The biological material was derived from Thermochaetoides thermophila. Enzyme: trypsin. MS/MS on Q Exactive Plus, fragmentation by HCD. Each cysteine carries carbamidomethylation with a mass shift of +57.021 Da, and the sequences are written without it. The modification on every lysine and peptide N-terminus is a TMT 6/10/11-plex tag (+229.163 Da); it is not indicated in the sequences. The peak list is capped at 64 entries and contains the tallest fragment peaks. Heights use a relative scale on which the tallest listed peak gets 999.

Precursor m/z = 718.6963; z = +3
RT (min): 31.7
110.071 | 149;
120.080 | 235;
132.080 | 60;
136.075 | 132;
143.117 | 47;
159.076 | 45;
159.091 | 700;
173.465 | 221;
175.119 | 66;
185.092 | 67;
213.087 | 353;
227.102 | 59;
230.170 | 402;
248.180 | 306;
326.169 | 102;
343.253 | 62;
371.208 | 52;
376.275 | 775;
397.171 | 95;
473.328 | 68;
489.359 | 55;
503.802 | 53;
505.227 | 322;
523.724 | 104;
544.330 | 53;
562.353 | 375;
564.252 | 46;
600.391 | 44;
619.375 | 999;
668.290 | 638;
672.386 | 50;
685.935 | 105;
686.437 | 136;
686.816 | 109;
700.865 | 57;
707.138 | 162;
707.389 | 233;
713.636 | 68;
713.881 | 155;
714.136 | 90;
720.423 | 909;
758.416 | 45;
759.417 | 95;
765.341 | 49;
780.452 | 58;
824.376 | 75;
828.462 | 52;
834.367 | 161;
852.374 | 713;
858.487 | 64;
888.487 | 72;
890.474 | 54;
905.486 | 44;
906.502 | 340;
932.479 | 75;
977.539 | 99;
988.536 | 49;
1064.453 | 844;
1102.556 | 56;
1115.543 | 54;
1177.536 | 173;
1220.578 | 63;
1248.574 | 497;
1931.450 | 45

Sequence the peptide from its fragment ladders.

Precursor record: m/z 718.6963 | charge 3+ | neutral mass 2153.067 Da.

Reading from the C-terminal end, the y series starts at water plus a proton (19.018):
y1 376.275: +357.257 = K(+229.16)
y2 562.353: +186.078 = W
y3 619.375: +57.022 = G
y4 720.423: +101.048 = T
y5 906.502: +186.079 = W
y6 977.539: +71.037 = A
The gap from the last y ion to the whole peptide (MH+) is 1176.54, which corresponds to residues left unassigned

The b series goes from the N-terminus, and its starting value is a proton (1.007):
b2 505.227: +504.220 = a gap consistent with C(+57.02) + D, after taking off the terminal +229.16
b3 668.290: +163.063 = Y
b4 765.341: +97.051 = P
b5 852.374: +87.033 = S
b7 1064.453: +212.079 = a gap consistent with D + P
b8 1177.536: +113.083 = L/I
b9 1248.574: +71.038 = A

From these steps alone: <gap 504.220>YPS<gap 212.079>LAWTGWK. Mass does not tell L from I, so L stands for either.

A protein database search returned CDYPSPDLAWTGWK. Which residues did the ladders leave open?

504.220: (tmt)-C(cam)D, 504.221 by calculation
212.079: PD, 212.080 by calculation
Peptide mass: 2153.066 Da (calculated).

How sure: almost certain
Interpreted peaks: 619.375 y3, 720.423 y4, 1064.453 b7, 376.275 y1, 852.374 b5, 159.091 immonium W, 668.290 b3, 1248.574 b9, 230.170 whole tag, 562.353 y2, 213.087 int(PD), 906.502 y5, 505.227 b2, 1177.536 b8, 834.367 b5-18, 136.075 immonium Y, 326.169 int(PDL), 977.539 y6, 397.171 int(PSPD), 824.376 a5, 888.487 y5-18, 185.092 int(PS), 1220.578 a9, 371.208 int(LAW), 765.341 b4, 159.076 int(TG)